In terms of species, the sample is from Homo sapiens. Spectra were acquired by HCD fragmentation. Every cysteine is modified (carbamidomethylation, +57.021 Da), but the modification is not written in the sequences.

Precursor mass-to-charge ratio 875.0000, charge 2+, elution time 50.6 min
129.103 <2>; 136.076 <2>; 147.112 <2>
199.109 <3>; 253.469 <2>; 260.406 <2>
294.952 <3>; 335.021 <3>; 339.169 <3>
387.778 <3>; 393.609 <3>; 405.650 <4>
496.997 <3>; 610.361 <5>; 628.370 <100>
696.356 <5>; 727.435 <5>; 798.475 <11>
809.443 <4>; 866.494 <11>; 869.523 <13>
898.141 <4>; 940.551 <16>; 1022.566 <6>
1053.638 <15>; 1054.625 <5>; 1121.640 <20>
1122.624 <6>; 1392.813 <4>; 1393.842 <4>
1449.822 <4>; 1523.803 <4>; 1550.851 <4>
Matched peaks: 129.103: y1-H2O, 147.112: y1, 199.109: b2, 339.169: b4-H2O, 610.361: y6-H2O, 628.370: y6, 696.356: b7, 727.435: y7, 798.475: y8, 809.443: b8, 866.494: precursor-NH3^2, 869.523: y9, 940.551: y10, 1022.566: b11, 1053.638: y11, 1121.640: b12, 1392.813: y14, 1449.822: y15
Top candidate: TPTGPEILAAAVPPSSLK 99%
PTMs: none | Elemental formula: C79H133N19O25 | Theoretical neutral mass: 1747.9720 Da | Bond coverage: 10 of 17 | Protein match: 40S small subunit processome assembly factor 1 (FSAF1, Q8NDD1) | Protein positions: 105-122 | Species: Homo sapiens | Observed mass: 1747.985 Da | Order not shown by the fragments: T1-P2, P5-I7, P13-L17